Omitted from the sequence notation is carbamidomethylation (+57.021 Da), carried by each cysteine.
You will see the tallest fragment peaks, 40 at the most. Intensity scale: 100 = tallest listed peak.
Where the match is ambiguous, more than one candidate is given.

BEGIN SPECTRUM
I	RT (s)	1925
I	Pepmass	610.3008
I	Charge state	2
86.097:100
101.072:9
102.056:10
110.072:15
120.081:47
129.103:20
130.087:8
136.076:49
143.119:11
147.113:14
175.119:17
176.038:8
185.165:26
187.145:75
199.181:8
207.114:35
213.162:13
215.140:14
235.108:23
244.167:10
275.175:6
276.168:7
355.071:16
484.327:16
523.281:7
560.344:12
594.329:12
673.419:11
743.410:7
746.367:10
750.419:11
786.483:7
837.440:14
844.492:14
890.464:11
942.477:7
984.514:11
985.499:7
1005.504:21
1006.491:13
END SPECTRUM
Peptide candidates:
- (+27.99)-M(+15.99)AETCVPVLR	30%
Peak labels: y1 at 175.119; y4 at 484.327; y6 at 743.410; b1 at 176.038; imm(L/I) at 86.097; imm(E) at 102.056

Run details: Taxonomy: Homo sapiens. The sample: material: kidney biopsy, formalin-fixed paraffin-embedded; clinical group: focal segmental glomerulosclerosis (children). The peptides result from digestion with trypsin. The fragmentation method was HCD, and the measurements were made on Q Exactive HF.